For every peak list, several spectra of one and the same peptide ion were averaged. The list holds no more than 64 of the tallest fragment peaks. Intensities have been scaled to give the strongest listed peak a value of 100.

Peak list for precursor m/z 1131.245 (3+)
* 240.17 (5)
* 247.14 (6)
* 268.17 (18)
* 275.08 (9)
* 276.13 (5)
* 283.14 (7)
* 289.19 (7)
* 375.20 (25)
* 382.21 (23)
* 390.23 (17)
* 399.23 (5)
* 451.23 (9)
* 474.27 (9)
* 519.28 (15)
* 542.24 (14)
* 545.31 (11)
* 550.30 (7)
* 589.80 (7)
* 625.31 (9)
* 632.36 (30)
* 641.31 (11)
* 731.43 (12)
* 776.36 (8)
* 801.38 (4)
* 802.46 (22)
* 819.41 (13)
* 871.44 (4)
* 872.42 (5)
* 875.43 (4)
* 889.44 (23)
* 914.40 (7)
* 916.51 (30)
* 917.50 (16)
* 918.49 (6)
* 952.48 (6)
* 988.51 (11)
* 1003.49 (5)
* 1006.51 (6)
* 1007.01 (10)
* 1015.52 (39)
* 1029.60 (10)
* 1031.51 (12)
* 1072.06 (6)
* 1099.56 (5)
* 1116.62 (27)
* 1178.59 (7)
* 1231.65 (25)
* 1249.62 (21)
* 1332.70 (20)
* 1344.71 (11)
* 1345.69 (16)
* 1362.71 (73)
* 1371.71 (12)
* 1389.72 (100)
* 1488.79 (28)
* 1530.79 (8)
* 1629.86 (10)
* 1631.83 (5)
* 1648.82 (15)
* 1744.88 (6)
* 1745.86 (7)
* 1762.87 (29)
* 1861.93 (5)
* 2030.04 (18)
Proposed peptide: VFQVAKEN[Deamidated]NFALPAVNC[Carbamidomethyl]VGTDSINAVLETAAK
Conf.: 75%
Other possibilities: VFQVAKENN[Deamidated]FALPAVNC[Carbamidomethyl]VGTDSINAVLETAAK [20%]
Localization is not certain.
Protein's organism: Escherichia coli
Peak assignments (first sequence): 289.19: y3, 390.23: y4, 519.28: y5, 632.36: y6, 731.43: y7, 916.51: y9, 1029.60: y10, 1116.62: y11, 1231.65: y12, 1332.70: y13, 1389.72: y14, 1488.79: y15, 1648.82: y16, 1762.87: y17, 1861.93: y18, 2030.04: y20, 1015.52: y20^2+, 1072.06: y21^2+, 247.14: b2, 375.20: b3, 474.27: b4, 545.31: b5, 1031.51: b9, 1178.59: b10, 589.80: b10^2+, 1249.62: b11, 625.31: b11^2+, 1362.71: b12, 1530.79: b14, 1629.86: b15, 952.48: b17^2+, 550.30: y11-NH3^2+, 1371.71: y14-H2O, 1006.51: y20-H2O^2+, 1007.01: y20-NH3^2+, 1345.69: b12-NH3, 268.17: PAV internal, 275.08: NC[Carbamidomethyl] internal, 276.13: FQ internal, 382.21: PAVN internal, 542.24: PAVNC[Carbamidomethyl] internal, 641.31: PAVNC[Carbamidomethyl]V internal, 917.50: y9 13C

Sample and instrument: The sample is from Escherichia coli. Peptide fragmentation: HCD.